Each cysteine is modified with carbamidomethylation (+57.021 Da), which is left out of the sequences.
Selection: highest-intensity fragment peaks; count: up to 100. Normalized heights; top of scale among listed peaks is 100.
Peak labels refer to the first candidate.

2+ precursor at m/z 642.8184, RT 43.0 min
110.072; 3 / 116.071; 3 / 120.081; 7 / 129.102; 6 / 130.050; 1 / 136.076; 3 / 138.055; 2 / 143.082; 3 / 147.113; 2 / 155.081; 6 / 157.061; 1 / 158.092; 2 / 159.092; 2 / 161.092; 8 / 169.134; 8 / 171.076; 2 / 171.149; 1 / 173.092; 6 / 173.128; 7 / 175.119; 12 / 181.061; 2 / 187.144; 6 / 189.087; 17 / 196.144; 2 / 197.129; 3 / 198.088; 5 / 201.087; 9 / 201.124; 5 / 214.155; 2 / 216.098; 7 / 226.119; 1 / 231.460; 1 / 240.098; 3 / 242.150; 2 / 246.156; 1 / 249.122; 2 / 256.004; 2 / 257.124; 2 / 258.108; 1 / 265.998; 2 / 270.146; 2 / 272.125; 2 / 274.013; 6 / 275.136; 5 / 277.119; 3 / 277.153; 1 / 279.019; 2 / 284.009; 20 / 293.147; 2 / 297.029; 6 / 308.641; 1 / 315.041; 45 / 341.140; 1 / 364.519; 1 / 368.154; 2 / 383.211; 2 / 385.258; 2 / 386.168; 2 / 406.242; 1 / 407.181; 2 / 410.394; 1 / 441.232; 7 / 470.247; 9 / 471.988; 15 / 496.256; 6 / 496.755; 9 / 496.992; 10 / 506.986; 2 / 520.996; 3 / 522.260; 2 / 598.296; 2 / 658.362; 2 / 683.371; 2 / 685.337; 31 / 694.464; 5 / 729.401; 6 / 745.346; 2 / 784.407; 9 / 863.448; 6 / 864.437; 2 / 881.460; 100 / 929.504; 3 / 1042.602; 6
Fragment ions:
  175.119 y1
  246.156 y2
  383.211 y3
  470.247 y4
  685.337 y6
  784.407 y7
  881.460 y8
  441.232 y8^2
  189.087 b2
  158.092 y1-17
  863.448 y8-18
  864.437 y8-17
  496.256 y9-18^2
  171.076 b2-18
  258.108 b3-18
  386.168 b4-18
  161.092 a2
  169.134 internal-PV-28
  197.129 internal-PV
  198.088 internal-SQ-18
  216.098 internal-SQ
  226.119 internal-QP
  110.072 H immonium
Proposed peptide: TSSQPVSQSHAR 99%
PTMs: none
Formula: C51H85N19O20
Theoretical neutral mass: 1283.6218 Da
Precursor mass error: +0.3 ppm
Cleavages seen: 8 of 11
From protein: Arf-GAP domain and FG repeat-containing protein 2 (AGFG2, O95081)
Location: 192-203
Taxon: Homo sapiens

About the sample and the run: The sample material stems from Homo sapiens. Fragmentation by HCD.